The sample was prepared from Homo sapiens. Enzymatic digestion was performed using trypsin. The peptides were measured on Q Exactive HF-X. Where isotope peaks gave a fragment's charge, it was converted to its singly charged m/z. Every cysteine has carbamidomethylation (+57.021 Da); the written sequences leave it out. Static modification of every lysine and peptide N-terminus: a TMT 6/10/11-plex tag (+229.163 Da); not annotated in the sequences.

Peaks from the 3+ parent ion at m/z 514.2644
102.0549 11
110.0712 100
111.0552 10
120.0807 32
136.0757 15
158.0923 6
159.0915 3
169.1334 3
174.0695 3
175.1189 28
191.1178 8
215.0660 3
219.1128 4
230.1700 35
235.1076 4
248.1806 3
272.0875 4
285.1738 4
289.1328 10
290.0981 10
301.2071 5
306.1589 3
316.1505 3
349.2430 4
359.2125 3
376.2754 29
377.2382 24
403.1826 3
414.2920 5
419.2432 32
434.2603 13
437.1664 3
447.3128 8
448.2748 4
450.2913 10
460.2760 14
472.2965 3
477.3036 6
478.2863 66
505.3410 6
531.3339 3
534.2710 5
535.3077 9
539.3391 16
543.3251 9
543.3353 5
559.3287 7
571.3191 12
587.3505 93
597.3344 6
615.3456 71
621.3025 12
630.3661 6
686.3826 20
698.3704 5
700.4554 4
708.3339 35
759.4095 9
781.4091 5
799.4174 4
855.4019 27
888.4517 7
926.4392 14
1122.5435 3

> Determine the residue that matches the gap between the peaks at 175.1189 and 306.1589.
The gap comes to 131.0400. The residue that fits is methionine (M), residue mass 131.0405.

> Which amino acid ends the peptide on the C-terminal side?
Arginine (R).

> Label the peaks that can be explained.
y1 +R at 175.1189, y2 +M at 306.1589, y3 +L at 419.2432, y4 +D at 534.2710, y5 +S at 621.3025, y6 +S at 708.3339, y7 +F at 855.4019, y8 +A at 926.4392, b1 +F at 377.2382, b2 +T at 478.2863, b3 +H at 615.3456, b4 +A at 686.3826, b8 at 1122.5435, y1-NH3 at 158.0923, y2-NH3 at 289.1328, b2-H2O at 460.2760, b3-H2O at 597.3344, a1 at 349.2430, a2 at 450.2913, a3 at 587.3505, int. AF-CO at 191.1178, int. AF at 219.1128, int. FS at 235.1076, int. SSD-H2O at 272.0875, int. SSD at 290.0981, int. SDL at 316.1505, int. SSDL at 403.1826, int. FSSD at 437.1664, imm. H at 110.0712, imm. F at 120.0807, cleaved tag at 230.1700

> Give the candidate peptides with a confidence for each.
FTHAFSSDLMR, 0.99

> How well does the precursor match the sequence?
The theoretical m/z is 514.2642, which gives an error of +0.4 ppm.

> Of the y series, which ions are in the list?
y1, y2, y3, y4, y5, y6, y7 and y8.

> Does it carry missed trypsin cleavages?
Missed sites: 0.